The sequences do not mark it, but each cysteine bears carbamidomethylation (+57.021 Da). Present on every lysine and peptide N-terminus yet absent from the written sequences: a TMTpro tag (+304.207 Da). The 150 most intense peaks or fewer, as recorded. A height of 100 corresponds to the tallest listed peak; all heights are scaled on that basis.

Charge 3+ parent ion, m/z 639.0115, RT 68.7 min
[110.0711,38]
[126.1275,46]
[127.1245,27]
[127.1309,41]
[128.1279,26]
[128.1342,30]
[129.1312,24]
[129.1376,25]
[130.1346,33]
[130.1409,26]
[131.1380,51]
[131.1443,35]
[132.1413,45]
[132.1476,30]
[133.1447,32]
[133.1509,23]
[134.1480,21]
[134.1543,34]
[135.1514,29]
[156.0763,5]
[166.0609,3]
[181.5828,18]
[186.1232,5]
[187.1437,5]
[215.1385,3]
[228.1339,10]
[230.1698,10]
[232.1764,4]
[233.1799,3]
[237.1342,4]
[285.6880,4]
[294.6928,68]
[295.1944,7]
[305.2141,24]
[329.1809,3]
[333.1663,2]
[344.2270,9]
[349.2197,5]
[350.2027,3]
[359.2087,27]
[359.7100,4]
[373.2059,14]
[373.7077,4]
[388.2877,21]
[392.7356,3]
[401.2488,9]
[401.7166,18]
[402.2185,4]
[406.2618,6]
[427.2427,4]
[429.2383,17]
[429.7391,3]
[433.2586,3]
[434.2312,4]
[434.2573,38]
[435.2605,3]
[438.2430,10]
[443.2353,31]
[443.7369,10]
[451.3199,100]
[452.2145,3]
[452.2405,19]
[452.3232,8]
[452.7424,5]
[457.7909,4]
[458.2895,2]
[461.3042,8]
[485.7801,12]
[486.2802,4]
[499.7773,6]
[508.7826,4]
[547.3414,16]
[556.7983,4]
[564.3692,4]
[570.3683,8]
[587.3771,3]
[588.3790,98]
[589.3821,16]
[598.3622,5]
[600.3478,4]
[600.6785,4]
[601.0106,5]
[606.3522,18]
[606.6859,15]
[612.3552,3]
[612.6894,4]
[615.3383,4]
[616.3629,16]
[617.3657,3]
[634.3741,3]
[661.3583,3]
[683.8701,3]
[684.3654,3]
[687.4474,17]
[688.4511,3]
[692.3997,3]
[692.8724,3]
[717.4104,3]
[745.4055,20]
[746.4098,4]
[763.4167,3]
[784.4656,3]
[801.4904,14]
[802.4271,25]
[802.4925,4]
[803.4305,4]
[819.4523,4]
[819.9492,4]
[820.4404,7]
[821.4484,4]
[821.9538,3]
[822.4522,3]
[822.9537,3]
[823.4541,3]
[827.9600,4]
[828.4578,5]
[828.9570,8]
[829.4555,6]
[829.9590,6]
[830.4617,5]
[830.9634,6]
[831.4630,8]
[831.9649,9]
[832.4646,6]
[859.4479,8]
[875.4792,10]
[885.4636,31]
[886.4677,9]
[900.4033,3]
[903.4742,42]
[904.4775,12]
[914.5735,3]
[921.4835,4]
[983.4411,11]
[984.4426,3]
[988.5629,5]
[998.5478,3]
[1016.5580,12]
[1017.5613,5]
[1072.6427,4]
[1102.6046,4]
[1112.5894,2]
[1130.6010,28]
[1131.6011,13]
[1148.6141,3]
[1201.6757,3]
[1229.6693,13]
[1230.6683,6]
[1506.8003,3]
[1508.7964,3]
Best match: ELS[Phospho]EGTLNVHK
Conf.: very high
Modified residues: phosphorylation on S3; Molecular formula: C68[13C]14H138N17[15N]4O28P; Monoisotopic mass: 1914.0109 Da; Share of listed intensity explained: 72%; Bond coverage: 10 of 10; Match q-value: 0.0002
Fragment assignments:
* 451.3199 = y1
* 588.3790 = y2
* 294.6928 = y2^2+
* 687.4474 = y3
* 344.2270 = y3^2+
* 801.4904 = y4
* 401.2488 = y4^2+
* 914.5735 = y5
* 457.7909 = y5^2+
* 1072.6427 = y7
* 1201.6757 = y8
* 434.2573 = b1
* 547.3414 = b2
* 900.4033 = b5
* 570.3683 = y2-18
* 784.4656 = y4-17
* 392.7356 = y4-17^2+
* 692.3997 = y10-98^2+
* 616.3629 = b3-98
* 745.4055 = b4-98
* 802.4271 = b5-98
* 903.4742 = b6-98
* 983.4411 = b6-18
* 1016.5580 = b7-98
* 1130.6010 = b8-98
* 1229.6693 = b9-98
* 683.8701 = b10-98^2+
* 406.2618 = a1
* 606.3522 = prec-98^3+
* 187.1437 = internal TL-28
* 215.1385 = internal TL
* 228.1339 = internal LN
* 237.1342 = internal VH
* 329.1809 = internal TLN
* 110.0711 = imm H
* 305.2141 = cleaved tag
* 126.1275 = tag reporter
* 127.1245 = tag reporter
* 127.1309 = tag reporter
* 128.1279 = tag reporter
* 128.1342 = tag reporter
* 129.1312 = tag reporter
* 129.1376 = tag reporter
* 130.1346 = tag reporter
* 130.1409 = tag reporter
* 131.1380 = tag reporter
* 131.1443 = tag reporter
* 132.1413 = tag reporter
* 132.1476 = tag reporter
* 133.1447 = tag reporter
* 133.1509 = tag reporter
* 134.1480 = tag reporter
* 134.1543 = tag reporter
* 135.1514 = tag reporter
* 295.1944 = y2^2+ isotope
* 435.2605 = b1 isotope
* 452.3232 = y1 isotope
* 458.2895 = y5^2+ isotope
* 589.3821 = y2 isotope
* 606.6859 = prec-98^3+ isotope
* 617.3657 = b3-98 isotope
* 684.3654 = b10-98^2+ isotope
* 688.4511 = y3 isotope
* 746.4098 = b4-98 isotope
* 802.4925 = y4 isotope
* 803.4305 = b5-98 isotope
* 904.4775 = b6-98 isotope
* 984.4426 = b6-18 isotope
* 1017.5613 = b7-98 isotope
* 1131.6011 = b8-98 isotope
* 1230.6683 = b9-98 isotope

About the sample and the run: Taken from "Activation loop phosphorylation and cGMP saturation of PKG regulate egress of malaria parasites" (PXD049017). The biological source of the sample is Plasmodium falciparum 3D7. Digestion of the proteins employed trypsin. Fragmentation by HCD; spectra measured on Orbitrap Eclipse.